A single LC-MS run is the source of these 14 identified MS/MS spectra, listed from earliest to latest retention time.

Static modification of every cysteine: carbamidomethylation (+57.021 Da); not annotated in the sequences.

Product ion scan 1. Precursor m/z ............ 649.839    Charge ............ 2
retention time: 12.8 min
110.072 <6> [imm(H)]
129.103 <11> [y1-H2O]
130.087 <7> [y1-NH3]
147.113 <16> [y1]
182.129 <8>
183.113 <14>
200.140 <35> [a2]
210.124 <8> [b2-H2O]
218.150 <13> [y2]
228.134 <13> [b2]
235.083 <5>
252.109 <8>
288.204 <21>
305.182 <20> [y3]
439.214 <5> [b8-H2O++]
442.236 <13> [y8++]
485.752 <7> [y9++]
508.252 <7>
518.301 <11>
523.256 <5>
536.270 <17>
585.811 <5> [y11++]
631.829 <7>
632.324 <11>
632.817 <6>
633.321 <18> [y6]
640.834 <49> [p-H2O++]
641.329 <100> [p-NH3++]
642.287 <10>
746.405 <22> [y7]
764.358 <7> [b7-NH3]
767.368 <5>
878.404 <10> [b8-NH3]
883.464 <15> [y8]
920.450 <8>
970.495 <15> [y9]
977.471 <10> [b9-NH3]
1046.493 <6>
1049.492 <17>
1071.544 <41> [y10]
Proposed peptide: QVTSHLDNVSAK, firm
Modified residues: none
Bonds covered: 9 of 11
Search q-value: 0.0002
Taxon: Vibrio cholerae

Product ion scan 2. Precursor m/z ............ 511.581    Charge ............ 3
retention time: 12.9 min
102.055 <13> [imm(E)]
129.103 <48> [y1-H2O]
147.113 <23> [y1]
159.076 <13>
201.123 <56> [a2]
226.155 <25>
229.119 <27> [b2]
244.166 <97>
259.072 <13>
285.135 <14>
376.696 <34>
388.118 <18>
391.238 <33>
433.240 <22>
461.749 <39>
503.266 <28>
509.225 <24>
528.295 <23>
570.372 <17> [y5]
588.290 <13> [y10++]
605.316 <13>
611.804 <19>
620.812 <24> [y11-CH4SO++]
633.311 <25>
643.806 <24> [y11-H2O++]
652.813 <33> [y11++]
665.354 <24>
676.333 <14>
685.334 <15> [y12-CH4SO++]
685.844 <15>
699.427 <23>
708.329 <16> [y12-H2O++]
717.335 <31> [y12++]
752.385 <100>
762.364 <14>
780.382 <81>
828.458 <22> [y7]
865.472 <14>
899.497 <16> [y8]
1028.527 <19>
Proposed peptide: VEEM(ox)EAEEGRPLK, good
Modified residues: oxidation on M4
Bonds covered: 7 of 12
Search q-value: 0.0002
Taxon: Vibrio cholerae
Probable second peptide in the scan: TGISHHFPK [z=2] - 159.076: b2; 244.166: y2; 391.238: y3; 528.295: y4; 633.311: b6; 665.354: y5; 752.385: y6; 780.382: b7; 865.472: y7

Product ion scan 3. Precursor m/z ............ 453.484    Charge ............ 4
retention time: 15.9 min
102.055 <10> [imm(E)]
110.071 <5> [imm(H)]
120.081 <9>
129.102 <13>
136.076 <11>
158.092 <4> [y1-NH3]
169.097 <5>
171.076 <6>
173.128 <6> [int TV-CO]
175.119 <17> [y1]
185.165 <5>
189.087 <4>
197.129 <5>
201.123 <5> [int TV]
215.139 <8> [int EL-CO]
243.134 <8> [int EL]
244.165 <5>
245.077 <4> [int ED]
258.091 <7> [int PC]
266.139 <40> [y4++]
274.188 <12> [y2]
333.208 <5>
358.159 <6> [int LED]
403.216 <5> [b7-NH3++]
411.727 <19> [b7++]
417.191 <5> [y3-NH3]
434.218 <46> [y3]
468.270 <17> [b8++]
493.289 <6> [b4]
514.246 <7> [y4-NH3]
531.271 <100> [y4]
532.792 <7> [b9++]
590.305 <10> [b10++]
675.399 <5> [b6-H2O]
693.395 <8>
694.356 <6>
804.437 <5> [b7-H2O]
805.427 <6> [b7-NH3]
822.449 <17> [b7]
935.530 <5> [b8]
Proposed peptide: KINHTVELEDTPCVR, firm
Modified residues: only the fixed ones
Bonds covered: 9 of 14
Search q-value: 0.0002
Taxon: Vibrio cholerae

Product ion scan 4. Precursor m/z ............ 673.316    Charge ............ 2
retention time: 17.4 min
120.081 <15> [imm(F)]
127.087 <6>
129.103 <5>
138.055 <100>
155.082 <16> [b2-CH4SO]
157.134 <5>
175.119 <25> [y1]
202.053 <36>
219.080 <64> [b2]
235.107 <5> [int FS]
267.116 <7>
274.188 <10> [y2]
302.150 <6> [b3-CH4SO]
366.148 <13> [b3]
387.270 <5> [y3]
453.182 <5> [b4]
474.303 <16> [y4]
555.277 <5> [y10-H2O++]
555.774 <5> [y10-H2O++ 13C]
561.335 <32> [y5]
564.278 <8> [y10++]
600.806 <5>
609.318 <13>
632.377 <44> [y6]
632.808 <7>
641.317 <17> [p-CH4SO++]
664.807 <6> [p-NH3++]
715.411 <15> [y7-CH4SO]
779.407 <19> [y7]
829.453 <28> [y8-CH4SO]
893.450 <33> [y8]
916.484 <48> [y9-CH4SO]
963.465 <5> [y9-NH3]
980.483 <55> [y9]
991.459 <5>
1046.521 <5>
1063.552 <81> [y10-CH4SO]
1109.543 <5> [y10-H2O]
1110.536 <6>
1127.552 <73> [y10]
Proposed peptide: AM(ox)FSNM(ox)ASSLVR, firm
Modified residues: oxidation on M2 and oxidation on M6
Bonds covered: 10 of 11
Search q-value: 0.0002
Taxon: Vibrio cholerae

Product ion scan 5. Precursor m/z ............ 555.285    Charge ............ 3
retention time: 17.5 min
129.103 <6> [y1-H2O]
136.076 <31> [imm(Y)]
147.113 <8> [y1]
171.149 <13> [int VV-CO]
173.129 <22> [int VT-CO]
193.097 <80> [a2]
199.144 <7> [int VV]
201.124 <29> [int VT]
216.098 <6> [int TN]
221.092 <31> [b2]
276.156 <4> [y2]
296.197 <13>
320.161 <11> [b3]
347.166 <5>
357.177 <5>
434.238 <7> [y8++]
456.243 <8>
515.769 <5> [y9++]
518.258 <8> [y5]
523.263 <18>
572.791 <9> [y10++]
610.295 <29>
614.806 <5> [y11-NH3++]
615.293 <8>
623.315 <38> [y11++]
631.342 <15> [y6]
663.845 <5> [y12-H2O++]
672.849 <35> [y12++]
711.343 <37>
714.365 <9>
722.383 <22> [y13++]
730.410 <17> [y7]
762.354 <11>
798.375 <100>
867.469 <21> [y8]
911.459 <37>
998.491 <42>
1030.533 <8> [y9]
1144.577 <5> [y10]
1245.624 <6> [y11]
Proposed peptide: GYVVTNYHVINGAEK, firm
Modified residues: none
Bonds covered: 11 of 14
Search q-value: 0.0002
Taxon: Vibrio cholerae

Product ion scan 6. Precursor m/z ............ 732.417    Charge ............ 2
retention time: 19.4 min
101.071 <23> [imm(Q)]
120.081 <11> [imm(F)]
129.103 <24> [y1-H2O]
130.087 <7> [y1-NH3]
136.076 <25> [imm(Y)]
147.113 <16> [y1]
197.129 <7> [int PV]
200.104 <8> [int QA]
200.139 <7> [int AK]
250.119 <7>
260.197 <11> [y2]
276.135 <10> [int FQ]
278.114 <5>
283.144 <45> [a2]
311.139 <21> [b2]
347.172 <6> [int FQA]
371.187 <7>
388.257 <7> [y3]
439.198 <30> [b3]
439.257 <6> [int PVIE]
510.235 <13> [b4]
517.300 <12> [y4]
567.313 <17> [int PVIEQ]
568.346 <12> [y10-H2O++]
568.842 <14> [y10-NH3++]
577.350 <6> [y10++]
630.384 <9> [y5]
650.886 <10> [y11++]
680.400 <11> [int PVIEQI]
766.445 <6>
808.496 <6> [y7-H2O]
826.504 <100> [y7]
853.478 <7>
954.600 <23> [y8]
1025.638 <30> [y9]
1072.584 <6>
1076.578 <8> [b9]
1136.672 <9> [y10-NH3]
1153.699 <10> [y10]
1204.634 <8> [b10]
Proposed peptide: YFQAKPVIEQIK, firm
Modified residues: none
Bonds covered: 10 of 11
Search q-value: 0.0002
Taxon: Vibrio cholerae

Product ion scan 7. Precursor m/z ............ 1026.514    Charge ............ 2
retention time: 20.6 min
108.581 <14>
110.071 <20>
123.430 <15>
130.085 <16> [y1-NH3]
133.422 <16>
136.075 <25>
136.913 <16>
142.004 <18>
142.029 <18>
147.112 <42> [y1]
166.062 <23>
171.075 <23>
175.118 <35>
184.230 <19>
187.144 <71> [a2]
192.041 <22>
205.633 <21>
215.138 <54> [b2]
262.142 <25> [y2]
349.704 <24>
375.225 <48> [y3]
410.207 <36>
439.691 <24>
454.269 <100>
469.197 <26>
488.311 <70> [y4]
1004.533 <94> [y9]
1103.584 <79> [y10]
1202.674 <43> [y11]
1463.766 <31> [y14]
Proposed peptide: TITSGEGGM(ox)VVSNSDIIIDK, good
Modified residues: oxidation on M9
Bonds covered: 9 of 19
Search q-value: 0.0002
Taxon: Vibrio cholerae

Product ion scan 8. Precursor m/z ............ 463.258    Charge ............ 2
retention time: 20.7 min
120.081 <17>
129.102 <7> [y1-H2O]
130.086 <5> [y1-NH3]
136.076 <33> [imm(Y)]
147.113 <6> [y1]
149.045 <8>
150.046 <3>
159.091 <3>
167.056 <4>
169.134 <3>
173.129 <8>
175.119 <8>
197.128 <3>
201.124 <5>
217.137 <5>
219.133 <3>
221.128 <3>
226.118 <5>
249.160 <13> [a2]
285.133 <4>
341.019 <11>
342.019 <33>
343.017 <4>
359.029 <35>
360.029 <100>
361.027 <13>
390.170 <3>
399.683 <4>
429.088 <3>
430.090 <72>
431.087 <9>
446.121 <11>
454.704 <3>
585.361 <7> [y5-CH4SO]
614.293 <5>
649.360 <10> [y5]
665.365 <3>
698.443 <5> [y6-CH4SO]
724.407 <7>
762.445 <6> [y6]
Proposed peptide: YLEM(ox)LLK, good
Modified residues: oxidation on M4
Bonds covered: 3 of 6
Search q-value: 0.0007
Taxon: Vibrio cholerae

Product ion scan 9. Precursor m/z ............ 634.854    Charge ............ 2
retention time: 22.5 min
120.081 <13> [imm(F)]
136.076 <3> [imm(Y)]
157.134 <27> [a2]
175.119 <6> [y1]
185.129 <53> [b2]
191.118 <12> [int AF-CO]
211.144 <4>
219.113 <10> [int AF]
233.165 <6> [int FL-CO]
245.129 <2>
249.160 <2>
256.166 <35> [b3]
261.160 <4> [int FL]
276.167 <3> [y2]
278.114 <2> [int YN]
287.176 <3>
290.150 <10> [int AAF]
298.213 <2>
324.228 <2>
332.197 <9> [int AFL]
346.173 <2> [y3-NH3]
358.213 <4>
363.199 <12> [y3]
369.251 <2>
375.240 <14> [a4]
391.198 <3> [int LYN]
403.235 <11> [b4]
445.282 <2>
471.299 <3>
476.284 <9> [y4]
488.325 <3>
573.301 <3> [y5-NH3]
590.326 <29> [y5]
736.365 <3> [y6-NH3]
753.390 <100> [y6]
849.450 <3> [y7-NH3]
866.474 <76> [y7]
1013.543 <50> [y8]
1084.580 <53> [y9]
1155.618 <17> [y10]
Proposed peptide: LAAFLYNLSTR, firm
Modified residues: none
Bonds covered: 10 of 10
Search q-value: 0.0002
Taxon: Vibrio cholerae

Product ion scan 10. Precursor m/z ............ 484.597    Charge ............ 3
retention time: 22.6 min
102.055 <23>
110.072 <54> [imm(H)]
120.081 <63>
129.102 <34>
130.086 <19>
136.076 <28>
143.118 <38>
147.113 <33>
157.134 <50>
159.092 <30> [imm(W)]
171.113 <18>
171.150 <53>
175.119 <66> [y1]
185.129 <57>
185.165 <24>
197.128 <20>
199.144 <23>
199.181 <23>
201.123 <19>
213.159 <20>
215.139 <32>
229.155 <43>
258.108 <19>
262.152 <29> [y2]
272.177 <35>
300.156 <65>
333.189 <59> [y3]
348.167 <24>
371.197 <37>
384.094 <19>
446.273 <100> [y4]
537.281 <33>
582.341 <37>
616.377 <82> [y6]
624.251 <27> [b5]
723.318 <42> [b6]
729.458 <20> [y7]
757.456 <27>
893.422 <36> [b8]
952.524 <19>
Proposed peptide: DWHQGVIGILASR, firm
Modified residues: none
Bonds covered: 8 of 12
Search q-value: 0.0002
Taxon: Vibrio cholerae

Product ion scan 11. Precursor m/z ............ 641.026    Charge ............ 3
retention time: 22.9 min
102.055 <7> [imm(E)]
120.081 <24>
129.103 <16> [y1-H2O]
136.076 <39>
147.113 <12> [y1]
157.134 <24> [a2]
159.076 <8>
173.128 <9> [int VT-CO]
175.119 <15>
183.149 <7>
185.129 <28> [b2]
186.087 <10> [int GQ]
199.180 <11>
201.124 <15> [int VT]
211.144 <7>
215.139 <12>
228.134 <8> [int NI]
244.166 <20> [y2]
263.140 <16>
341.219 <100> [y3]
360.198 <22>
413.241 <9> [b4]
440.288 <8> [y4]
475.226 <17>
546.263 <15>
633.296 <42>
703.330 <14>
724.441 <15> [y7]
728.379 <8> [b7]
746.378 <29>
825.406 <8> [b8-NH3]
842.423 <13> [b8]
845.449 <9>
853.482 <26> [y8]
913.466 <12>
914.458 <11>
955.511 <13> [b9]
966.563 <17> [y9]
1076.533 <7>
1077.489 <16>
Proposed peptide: ALLDVTDNIIEGQVVPPK, firm
Modified residues: none
Bonds covered: 11 of 17
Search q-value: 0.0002
Taxon: Vibrio cholerae

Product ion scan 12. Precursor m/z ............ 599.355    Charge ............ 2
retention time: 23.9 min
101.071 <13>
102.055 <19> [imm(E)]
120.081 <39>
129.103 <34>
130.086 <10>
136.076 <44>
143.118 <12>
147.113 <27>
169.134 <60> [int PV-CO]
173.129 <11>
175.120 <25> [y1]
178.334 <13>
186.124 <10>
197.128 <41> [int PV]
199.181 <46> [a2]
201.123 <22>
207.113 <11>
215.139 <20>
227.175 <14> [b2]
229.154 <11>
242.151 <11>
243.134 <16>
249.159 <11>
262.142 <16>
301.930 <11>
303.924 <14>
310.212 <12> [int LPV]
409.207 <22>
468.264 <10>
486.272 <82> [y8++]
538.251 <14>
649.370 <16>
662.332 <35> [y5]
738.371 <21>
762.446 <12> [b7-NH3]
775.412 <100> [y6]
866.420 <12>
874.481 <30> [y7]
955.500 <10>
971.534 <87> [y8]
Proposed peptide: LLPVLNELMR, firm
Modified residues: none
Bonds covered: 5 of 9
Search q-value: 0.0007
Taxon: Vibrio cholerae
Probable second peptide in the scan: LEKLDVETGATVEFDK [z=3] - 147.113: y1; 243.134: b2; 262.142: y2; 409.207: y3; 538.251: y4; 738.371: y6; 866.420: y8

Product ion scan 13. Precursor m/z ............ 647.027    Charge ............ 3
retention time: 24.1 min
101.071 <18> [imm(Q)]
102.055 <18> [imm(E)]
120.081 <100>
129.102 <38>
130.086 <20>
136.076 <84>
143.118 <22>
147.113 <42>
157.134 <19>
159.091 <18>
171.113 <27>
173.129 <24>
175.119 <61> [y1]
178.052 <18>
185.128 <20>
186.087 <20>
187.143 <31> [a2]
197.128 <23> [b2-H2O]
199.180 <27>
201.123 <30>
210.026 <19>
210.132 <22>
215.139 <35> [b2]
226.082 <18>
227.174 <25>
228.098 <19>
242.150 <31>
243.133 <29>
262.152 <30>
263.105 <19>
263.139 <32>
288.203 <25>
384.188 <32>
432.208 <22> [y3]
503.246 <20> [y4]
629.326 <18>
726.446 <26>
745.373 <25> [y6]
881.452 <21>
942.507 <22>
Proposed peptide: TLPLVQQLSTLELAPCR, good
Modified residues: only the fixed ones
Bonds covered: 5 of 16
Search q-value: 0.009
Taxon: Vibrio cholerae

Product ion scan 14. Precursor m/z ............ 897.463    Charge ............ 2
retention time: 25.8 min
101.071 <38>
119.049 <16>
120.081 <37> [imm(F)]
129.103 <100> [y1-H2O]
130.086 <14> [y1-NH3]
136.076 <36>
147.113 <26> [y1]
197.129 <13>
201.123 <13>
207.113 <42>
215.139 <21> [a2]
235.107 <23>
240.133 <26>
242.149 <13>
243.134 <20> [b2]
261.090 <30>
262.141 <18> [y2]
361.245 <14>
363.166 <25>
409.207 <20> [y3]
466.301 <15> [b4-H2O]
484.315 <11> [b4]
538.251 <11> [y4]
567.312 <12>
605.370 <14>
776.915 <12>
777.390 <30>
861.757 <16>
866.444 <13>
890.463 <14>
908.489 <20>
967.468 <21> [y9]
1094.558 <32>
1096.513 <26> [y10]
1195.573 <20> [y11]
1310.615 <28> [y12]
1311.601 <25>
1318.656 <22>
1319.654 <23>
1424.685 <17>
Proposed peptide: LEKLDVETGATVEFDK, firm
Modified residues: none
Bonds covered: 9 of 15
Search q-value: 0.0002
Taxon: Vibrio cholerae

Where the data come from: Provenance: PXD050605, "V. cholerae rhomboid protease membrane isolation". Biological source: Vibrio cholerae O1 biovar El Tor str. N16961. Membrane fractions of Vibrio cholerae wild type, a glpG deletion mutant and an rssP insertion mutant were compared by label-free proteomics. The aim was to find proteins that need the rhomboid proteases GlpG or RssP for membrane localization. Sample conditions: strain: N16961; material: membrane fraction; fraction: gel band 10. Digestion of the proteins employed trypsin. Spectra from Orbitrap Fusion Lumos.